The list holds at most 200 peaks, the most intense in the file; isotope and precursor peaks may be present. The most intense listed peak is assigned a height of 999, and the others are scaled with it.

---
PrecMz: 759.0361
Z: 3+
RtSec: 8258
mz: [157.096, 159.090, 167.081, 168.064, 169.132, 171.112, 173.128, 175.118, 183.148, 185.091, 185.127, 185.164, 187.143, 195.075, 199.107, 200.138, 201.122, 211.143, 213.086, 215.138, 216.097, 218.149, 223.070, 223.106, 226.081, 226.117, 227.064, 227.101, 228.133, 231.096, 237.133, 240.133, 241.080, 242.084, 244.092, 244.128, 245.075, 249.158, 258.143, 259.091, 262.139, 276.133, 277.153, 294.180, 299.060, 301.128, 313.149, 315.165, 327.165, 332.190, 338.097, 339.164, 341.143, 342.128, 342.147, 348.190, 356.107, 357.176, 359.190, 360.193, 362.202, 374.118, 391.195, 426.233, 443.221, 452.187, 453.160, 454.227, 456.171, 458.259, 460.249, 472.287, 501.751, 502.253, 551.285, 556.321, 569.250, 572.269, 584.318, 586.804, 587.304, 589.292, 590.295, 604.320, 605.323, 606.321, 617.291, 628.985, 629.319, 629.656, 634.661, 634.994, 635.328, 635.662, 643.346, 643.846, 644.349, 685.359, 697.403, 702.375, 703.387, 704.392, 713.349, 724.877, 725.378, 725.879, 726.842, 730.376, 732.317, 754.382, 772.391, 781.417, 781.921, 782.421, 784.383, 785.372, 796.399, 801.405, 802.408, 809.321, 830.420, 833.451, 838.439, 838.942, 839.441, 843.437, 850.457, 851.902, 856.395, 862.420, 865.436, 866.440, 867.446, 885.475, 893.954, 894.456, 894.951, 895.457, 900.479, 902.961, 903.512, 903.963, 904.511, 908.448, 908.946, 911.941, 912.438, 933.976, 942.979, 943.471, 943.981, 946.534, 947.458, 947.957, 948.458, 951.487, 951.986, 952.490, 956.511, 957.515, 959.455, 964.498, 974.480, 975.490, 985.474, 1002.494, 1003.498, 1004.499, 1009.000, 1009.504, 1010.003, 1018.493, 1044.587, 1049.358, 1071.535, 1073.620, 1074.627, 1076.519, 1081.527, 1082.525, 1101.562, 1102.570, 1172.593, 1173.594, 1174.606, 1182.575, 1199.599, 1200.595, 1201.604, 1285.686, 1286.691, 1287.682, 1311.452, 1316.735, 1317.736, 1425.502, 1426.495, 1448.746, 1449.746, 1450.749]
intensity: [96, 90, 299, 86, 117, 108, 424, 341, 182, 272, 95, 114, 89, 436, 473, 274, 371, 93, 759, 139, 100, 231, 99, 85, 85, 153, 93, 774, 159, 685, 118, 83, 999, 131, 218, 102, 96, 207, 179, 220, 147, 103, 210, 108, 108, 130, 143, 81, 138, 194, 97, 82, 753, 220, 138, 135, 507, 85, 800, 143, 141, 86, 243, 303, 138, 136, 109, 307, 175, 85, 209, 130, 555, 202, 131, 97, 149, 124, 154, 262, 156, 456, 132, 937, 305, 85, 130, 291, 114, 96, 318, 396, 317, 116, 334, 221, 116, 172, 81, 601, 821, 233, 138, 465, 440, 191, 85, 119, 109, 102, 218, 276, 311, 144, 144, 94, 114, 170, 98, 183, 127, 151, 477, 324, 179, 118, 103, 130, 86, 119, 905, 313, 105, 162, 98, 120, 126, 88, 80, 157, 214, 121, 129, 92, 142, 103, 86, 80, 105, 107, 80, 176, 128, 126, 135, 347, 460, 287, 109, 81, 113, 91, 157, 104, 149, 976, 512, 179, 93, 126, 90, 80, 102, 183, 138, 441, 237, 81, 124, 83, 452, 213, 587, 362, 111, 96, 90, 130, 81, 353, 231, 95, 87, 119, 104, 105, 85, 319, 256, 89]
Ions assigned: b_2-H2O 241.080 | y_8 1002.494 | y_7 865.436 | int(PE) 227.101 | int(DP) 213.086 | int(PEN) 341.143 | a_2 231.096 | y_6 702.375 | y_10 1172.593 | y_8^2 501.751 | y_8 isotope 1003.498 | b_3-H2O 356.107 | y_14^2 838.439 | int(PE-CO) 199.107 | y_12^2 724.877 | y_16^2 isotope 951.986 | y_5 589.292 | y_9 1101.562 | y_12^2 isotope 725.378 | y_16^3 isotope 634.994 | y_2-NH3 201.122 | y_10 isotope 1173.594 | y_11 1285.686 | y_16^2 951.487 | y_11^2 643.346 | y_14^2 isotope 838.942 | y_12 1448.746 | y_16^3 634.661 | y_16^3 2nd isotope 635.328 | y_7 isotope 866.440 | y_13^2 isotope 781.921 | int(PENL) 454.227 | y_16^2 2nd isotope 952.490 | y_13^2 781.417 | y_2-H2O 200.138 | int(DP-CO) 185.091 | y_10^2 586.804 | y_12 isotope 1449.746 | int(NLY) 391.195 | y_11 isotope 1286.691 | y_2 218.149 | y_11^2 isotope 643.846 | int(EDP) 342.128 | b_2 259.091 | int(EN) 244.092 | y_9 isotope 1102.570 | int(LY) 277.153 | y_4 460.249 | int(LY-CO) 249.158 | y_8^2 isotope 502.253 | y_3 332.190 | y_12^2 2nd isotope 725.879 | b_7-H2O 809.321 | y_14^2 2nd isotope 839.441 | y_8 2nd isotope 1004.499 | int(DPEN) 456.171 | int(NL) 228.133 | y_15^2 902.961 | y_10^2 isotope 587.304 | y_8-NH3 985.474 | y_13^2 2nd isotope 782.421 | int(PEN) isotope 342.147 | y_4-NH3 443.221 | int(YLA) 348.190 | y_5 isotope 590.295 | y_9^2 551.285 | b_2-H2O isotope 242.084 | int(HY) 301.128 | int(PENLY) 617.291 | y_17^2 isotope 1009.504 | y_15-H2O^2 2nd isotope 894.951 | y_5-NH3 572.269 | y_15-H2O^2 isotope 894.456 | int(PENLYL) 730.376 | int(VH) 237.133 | y_11^2 2nd isotope 644.349 | y_16^3 3rd isotope 635.662 | y_10 2nd isotope 1174.606 | b_4-H2O 453.160 | int(AV) 171.112 | y_7 2nd isotope 867.446 | y_16-NH3^2 942.979 | int(EN-CO) 216.097 | y_15-H2O^2 893.954 | int(ED) 245.075 | int(LA) 185.127 | y_17^2 1009.000 | int(ED-H2O) 227.064 | y_17^2 2nd isotope 1010.003 | y_12 2nd isotope 1450.749 | y_15-H2O^2 3rd isotope 895.457 | b_3 374.118 | int(ENL) 357.176 | int(EN-H2O) 226.081 | int(ENL-H2O) 339.164 | y_3-NH3 315.165
Peptide: EEDPENLYLAVHYLEQNAK
ID confidence: 99%
Molecular formula: C101H151N25O35
Theoretical neutral mass: 2274.0804 Da
Neutral mass: 2274.086 Da
Residues the ladder does not order: A18-K19

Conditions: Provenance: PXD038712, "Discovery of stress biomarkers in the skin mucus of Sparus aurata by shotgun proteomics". Sample origin: Sparus aurata. Experimental condition: material: skin mucus; treatment: repeated net-handling. The digestion used trypsin. MS instrument: Q Exactive.